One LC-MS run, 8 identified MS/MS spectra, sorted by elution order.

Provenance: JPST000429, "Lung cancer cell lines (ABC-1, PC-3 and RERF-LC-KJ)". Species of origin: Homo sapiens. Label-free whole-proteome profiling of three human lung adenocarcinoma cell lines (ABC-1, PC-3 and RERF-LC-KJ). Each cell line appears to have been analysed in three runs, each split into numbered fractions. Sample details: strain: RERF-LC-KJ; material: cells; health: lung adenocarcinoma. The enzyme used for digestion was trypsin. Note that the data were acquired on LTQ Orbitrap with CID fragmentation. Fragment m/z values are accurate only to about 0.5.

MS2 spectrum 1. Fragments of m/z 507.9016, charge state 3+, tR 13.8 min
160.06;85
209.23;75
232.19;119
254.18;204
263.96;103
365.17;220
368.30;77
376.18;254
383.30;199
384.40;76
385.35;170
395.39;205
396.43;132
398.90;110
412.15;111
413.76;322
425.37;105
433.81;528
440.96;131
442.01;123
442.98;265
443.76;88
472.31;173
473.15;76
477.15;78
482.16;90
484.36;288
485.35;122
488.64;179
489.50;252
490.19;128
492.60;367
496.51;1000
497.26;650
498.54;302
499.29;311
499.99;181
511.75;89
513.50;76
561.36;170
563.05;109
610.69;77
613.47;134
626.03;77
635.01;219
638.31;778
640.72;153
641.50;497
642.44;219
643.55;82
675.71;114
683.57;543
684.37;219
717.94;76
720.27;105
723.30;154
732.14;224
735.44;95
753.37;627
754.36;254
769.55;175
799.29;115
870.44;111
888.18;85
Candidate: RPEEEKDENYGR
Probability correct: 99%
Modified residues: none
Precursor mass error: -1.7 ppm
Cleavages seen: 7 of 11
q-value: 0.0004
Protein: Sciellin (SCEL, O95171)
Location: 49-60
Interpreted peaks:
y(2): 232.19
y(3): 395.39
y(5): 638.31
y(6): 753.37
y(10)²⁺: 635.01
y(11)²⁺: 683.57
b(2): 254.18
b(3): 383.30
b(6): 769.55
b(6)²⁺: 385.35
b(7)²⁺: 442.98
y(6)-H2O²⁺: 368.30
y(10)-H2O²⁺: 626.03
b(7)-H2O²⁺: 433.81
a(4): 484.36
y(6) iso1: 754.36

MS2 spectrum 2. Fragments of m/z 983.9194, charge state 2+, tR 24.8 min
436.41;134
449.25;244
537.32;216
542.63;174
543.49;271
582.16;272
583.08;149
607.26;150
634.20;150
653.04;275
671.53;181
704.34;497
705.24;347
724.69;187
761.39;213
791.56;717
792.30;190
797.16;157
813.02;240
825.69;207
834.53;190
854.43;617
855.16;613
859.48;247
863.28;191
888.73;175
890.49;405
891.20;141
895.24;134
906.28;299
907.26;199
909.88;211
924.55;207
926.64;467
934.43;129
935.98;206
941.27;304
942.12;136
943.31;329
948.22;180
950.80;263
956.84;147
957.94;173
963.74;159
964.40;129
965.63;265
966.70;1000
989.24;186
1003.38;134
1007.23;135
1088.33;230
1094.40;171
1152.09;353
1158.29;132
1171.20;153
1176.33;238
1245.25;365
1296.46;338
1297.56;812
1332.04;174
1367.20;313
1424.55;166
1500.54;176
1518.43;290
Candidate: ELGGADGASDSTDSPASC[+71.0371]QK
Probability correct: 90%
Protein: Tensin-4 (TNS4, Q8IZW8)
Location: 558-577
Interpreted peaks:
y(3): 449.25
y(5): 607.26
y(6): 704.34
y(7): 791.56
y(8): 906.28
y(9): 1007.23
y(10): 1094.40
y(12): 1296.46
y(13): 1367.20
y(14): 1424.55
y(17)²⁺: 834.53
b(13): 1176.33
b(17): 1518.43
b(7)-H2O: 582.16
b(13)-H2O: 1158.29
b(17)-H2O: 1500.54
y(8) iso1: 907.26

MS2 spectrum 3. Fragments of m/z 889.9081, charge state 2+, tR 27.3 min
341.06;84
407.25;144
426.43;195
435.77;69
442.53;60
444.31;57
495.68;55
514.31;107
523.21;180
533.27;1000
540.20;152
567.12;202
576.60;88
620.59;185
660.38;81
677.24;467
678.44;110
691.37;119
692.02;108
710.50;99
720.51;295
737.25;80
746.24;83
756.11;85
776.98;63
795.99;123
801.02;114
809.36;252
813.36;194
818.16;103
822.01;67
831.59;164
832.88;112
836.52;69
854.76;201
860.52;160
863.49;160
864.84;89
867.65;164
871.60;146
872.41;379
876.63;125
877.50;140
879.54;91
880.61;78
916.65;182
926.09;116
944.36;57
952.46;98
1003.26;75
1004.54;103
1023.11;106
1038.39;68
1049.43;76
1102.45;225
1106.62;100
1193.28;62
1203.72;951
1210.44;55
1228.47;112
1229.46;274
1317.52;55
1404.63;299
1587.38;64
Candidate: TSSVSNPQDSVGSPC[+71.0371]SR
Probability correct: 90%
Protein: Paxillin (PXN, P49023)
Location: 94-110
Interpreted peaks:
y(4): 533.27
y(6): 677.24
y(8): 863.49
y(10): 1106.62
y(11): 1203.72
y(12): 1317.52
y(13): 1404.63
y(15)²⁺: 795.99
b(9): 916.65
b(10): 1003.26
b(11): 1102.45
y(6)-NH3: 660.38
b(5)-H2O: 444.31
b(13)-H2O: 1228.47
b(13)-NH3: 1229.46

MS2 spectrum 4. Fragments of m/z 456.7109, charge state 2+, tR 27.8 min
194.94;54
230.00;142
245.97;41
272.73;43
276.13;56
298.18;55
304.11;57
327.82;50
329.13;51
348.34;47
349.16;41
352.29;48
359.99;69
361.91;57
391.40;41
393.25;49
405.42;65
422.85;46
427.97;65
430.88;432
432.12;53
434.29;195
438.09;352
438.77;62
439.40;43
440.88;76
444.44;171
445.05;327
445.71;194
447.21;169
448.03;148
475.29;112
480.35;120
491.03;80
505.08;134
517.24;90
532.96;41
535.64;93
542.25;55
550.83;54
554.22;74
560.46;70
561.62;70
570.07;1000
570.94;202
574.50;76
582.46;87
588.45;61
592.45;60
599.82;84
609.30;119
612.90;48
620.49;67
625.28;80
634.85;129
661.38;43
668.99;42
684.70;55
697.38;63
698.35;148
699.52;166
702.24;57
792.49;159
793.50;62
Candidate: C[+71.0371]EESFVK
Probability correct: 90%
Interpreted peaks:
y(3): 393.25
y(4): 480.35
y(5): 609.30
b(2): 304.11
a(2): 276.13

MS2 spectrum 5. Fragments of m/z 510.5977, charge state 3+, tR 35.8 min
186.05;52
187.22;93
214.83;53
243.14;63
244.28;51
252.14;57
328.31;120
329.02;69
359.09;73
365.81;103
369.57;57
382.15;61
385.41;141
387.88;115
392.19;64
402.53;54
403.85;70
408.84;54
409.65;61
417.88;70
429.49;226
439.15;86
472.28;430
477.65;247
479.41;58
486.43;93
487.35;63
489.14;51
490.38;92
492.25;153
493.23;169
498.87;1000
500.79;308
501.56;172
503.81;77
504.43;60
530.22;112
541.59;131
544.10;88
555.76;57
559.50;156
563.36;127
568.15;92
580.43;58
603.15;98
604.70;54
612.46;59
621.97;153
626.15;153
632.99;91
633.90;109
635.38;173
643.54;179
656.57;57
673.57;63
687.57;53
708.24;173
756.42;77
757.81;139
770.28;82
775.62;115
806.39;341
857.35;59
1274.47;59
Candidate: LMHSSSLTNSSIPR
Probability correct: 99%
Modified residues: none
Precursor mass error: +2.9 ppm
Cleavages seen: 6 of 13
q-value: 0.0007
Protein: 3',5'-cyclic-AMP phosphodiesterase 4D (PDE4D, Q08499)
Location: 370-383
Interpreted peaks:
y(3): 385.41
y(4): 472.28
y(5): 559.50
y(6): 673.57
y(7)²⁺: 387.88
b(3): 382.15
b(7): 756.42
b(8): 857.35
b(9)²⁺: 486.43
b(10)²⁺: 530.22
y(5)-H2O: 541.59
b(9)-H2O²⁺: 477.65
b(8)²⁺ or y(12)³⁺: 429.49
y(12)²⁺ or b(6): 643.54

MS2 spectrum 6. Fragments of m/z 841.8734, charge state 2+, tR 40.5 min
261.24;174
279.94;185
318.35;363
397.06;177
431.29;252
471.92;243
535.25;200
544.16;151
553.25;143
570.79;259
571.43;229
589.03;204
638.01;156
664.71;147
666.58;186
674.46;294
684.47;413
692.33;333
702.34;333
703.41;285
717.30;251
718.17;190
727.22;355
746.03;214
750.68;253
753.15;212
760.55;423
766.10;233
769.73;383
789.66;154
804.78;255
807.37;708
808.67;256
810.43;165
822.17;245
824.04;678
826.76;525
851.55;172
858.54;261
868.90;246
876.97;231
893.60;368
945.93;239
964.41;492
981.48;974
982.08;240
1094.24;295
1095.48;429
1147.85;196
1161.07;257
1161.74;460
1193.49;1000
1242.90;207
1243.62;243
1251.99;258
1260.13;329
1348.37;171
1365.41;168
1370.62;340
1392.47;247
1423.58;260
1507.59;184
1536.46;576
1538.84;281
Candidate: SGSEEVLC[+71.0371]DSC[+71.0371]IGNK
Probability correct: 90%
Protein: Tripartite motif-containing protein 29 (TRIM29, Q14134)
Location: 166-180
Interpreted peaks:
y(2): 261.24
y(3): 318.35
y(4): 431.29
y(6): 692.33
y(7): 807.37
y(8): 981.48
y(10): 1193.49
y(13): 1538.84
y(13)²⁺: 769.73
b(7): 702.34
b(12): 1365.41
b(14): 1536.46
b(6)-H2O: 571.43

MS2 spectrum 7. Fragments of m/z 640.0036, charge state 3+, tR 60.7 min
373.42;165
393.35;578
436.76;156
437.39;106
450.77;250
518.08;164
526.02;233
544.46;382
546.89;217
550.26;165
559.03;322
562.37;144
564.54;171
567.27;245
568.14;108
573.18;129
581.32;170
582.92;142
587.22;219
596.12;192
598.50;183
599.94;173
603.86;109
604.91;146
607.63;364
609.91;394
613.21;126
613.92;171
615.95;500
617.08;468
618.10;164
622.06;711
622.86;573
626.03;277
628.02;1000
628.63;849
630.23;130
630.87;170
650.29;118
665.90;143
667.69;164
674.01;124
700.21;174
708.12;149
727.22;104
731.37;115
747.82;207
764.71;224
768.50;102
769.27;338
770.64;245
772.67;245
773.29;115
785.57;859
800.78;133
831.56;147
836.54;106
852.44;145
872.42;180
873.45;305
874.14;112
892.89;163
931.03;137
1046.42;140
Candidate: EPVQTLYSQSPALELDK
Probability correct: 90%
Modified residues: none
Precursor mass error: +8.3 ppm
Cleavages seen: 7 of 16
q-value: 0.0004
Protein: Nuclear receptor-binding protein (NRBP1, Q9UHY1)
Location: 376-392
Interpreted peaks:
y(7): 785.57
y(7)²⁺: 393.35
y(8): 872.42
y(8)²⁺: 436.76
y(10)²⁺: 544.46
y(11)²⁺: 626.03
b(7): 831.56
b(9): 1046.42
b(10)²⁺: 567.27
b(11)²⁺: 615.95
b(13)²⁺: 708.12
b(14)²⁺: 772.67

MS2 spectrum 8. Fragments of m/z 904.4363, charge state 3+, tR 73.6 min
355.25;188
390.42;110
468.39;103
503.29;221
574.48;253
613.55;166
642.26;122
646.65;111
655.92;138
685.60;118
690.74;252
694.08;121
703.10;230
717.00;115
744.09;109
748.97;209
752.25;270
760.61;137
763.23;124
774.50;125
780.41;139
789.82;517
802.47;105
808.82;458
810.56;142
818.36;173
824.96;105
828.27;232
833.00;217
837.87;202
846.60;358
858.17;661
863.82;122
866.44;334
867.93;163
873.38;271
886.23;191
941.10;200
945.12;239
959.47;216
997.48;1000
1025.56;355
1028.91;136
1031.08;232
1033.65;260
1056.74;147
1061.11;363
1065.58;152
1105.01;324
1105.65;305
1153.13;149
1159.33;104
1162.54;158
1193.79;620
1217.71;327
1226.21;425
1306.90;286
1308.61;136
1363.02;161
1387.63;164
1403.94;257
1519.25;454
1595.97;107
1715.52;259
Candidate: HTEVPTGTC[+71.0371]PVDPFEAQWAALENK
Probability correct: 90%
Protein: Protein numb homolog (NUMB, P49757)
Location: 603-626
Interpreted peaks:
y(3): 390.42
y(5): 574.48
y(11): 1306.90
y(12): 1403.94
y(15)²⁺: 858.17
y(16)²⁺: 945.12
b(9): 997.48
b(11): 1193.79
b(17)²⁺: 941.10
b(20)²⁺: 1105.01
b(22)²⁺: 1226.21